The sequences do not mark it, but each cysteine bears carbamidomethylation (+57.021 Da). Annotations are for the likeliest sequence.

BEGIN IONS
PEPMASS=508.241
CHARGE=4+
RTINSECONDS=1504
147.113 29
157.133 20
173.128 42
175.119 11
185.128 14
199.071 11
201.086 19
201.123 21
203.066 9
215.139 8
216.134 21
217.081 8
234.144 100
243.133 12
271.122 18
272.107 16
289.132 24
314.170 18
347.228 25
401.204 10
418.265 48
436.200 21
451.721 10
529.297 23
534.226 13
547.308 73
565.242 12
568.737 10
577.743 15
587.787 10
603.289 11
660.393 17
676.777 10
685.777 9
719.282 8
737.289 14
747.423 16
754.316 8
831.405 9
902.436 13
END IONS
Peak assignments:
147.113 → y1 +K
234.144 → y2 +S
347.228 → y3 +I
418.265 → y4 +A
547.308 → y5 +E
660.393 → y6 +L
747.423 → y7 +S
289.132 → b2 +CK
436.200 → b3 +F
565.242 → b4 +E
737.289 → b6 +GD
534.226 → b9++ +KSD
577.743 → b10++ +S
685.777 → b12++ +ES
216.134 → y2-H2O
201.123 → y4-NH3++
529.297 → y5-H2O
271.122 → b2-H2O
272.107 → b2-NH3
719.282 → b6-H2O
568.737 → b10-H2O++
676.777 → b12-H2O++
157.133 → internal-AI-CO
185.128 → internal-AI
199.071 → internal-SE-H2O
201.086 → internal-EA
203.066 → internal-SD
215.139 → internal-LE-CO
217.081 → internal-SE
243.133 → internal-LE
314.170 → internal-LEA
401.204 → internal-SLEA
Putative peptide: CKFEGDKSDSESLEAISK [very high, 99%]
Calculated mass: 2028.9310 Da; Matched intensity: 85%; Bonds covered: 13 of 17; Organism: Phaeodactylum tricornutum; Measured neutral mass: 2028.935 Da; Residues whose order the peaks leave open: C1-K2, G5-D6, K7-D9

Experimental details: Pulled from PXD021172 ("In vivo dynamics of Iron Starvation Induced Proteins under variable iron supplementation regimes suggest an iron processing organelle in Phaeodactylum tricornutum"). In terms of species, the sample is from Phaeodactylum tricornutum. The digest was prepared with trypsin. The instrument was Q Exactive Plus.